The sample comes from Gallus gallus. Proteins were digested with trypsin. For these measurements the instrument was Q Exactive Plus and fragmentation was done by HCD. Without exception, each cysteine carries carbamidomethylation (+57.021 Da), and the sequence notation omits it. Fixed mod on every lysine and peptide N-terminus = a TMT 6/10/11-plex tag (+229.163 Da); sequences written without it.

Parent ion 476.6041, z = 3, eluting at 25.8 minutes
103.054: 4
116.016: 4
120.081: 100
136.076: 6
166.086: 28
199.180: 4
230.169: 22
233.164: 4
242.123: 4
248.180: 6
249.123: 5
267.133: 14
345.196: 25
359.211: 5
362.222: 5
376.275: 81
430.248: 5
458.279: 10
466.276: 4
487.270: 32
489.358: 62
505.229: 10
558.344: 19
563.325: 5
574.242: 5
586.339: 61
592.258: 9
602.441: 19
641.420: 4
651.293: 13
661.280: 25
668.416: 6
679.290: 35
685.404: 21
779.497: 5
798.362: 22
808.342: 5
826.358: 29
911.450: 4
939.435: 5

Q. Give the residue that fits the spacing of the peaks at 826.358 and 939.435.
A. A gap of 113.077 fits leucine or isoleucine (L/I), residue mass 113.084.

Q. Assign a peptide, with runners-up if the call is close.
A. N(deam)CSSFLIK
Confidence: 99%

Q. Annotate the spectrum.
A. 120.08 (imm(F)), 230.17 (intact tag), 345.20 (b(1)), 376.28 (y(1)), 489.36 (y(2)), 505.23 (b(2)), 574.24 (b(3)-H2O), 592.26 (b(3)), 602.44 (y(3)), 651.29 (a(4)), 661.28 (b(4)-H2O), 679.29 (b(4)), 798.36 (a(5)), 808.34 (b(5)-H2O), 826.36 (b(5)), 911.45 (a(6)), 939.44 (b(6))

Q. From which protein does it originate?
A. Large ribosomal subunit protein eL28 (RCJMB04_34p20, Q5F346), residues 12 to 19.

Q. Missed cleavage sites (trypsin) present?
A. Count: 0.